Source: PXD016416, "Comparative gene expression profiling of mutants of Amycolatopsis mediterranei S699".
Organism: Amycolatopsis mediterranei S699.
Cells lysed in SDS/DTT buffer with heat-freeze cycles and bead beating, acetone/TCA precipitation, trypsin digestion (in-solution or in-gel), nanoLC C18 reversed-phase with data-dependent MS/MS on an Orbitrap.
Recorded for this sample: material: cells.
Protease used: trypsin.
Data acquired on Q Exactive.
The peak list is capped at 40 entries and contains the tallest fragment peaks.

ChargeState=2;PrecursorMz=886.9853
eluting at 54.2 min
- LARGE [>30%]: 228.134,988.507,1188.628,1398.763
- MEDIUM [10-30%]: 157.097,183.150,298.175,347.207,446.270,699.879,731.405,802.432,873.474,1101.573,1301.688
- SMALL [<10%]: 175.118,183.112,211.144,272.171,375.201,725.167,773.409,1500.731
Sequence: VGAFPISIDAAGLDSLAR
Assignment confidence: very high
Modifications: none
Intensity explained: 95%
Cleavages seen: 12 of 17
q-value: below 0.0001
Protein's organism: Amycolatopsis mediterranei
Measured neutral mass: 1771.956 Da
Fragment ions: y1 (175.118), y4 (446.270), y7 (731.405), y8 (802.432), y9 (873.474), y10 (988.507), y11 (1101.573), y12 (1188.628), y13 (1301.688), y14 (1398.763), y14²⁺ (699.879), y15²⁺ (773.409), b2 (157.097), b3 (228.134), b4 (375.201), a4 (347.207), internal PI-CO (183.150), internal PI (211.144), internal PIS (298.175)